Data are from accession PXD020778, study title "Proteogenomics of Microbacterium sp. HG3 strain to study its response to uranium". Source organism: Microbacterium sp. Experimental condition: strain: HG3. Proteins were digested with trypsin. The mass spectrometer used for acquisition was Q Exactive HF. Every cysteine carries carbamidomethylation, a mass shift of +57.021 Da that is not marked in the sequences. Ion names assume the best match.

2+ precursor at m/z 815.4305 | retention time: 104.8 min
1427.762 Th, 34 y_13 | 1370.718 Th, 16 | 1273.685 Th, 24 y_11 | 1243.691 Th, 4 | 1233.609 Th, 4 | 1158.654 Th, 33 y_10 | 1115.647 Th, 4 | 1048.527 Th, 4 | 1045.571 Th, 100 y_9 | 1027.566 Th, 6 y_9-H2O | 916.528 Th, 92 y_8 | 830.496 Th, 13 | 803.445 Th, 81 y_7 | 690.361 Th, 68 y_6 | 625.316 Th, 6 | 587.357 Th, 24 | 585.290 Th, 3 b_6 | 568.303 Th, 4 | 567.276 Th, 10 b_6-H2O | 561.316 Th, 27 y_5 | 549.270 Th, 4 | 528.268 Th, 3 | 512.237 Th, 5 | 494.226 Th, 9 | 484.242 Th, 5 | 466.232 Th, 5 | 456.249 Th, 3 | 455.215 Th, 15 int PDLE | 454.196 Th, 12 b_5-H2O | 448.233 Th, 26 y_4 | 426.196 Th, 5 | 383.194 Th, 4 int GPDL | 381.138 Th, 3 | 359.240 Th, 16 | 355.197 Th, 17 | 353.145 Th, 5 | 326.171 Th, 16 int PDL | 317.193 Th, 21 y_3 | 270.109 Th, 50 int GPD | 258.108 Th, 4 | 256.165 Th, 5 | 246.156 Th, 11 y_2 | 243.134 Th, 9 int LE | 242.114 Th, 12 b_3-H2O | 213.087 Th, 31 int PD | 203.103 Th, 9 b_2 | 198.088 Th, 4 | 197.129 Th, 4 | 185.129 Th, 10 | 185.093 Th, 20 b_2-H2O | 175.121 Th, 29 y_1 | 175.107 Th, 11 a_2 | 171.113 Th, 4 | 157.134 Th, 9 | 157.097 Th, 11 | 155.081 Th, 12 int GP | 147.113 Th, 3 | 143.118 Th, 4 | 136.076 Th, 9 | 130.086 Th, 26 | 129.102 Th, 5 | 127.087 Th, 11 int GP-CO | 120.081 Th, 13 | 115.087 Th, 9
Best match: TTGPDLELIELMAAR
ID confidence: 0.99
Mods: none
Intensity explained: 73%
Backbone bonds with an ion: 12 of 14
Precursor neutral mass: 1628.846 Da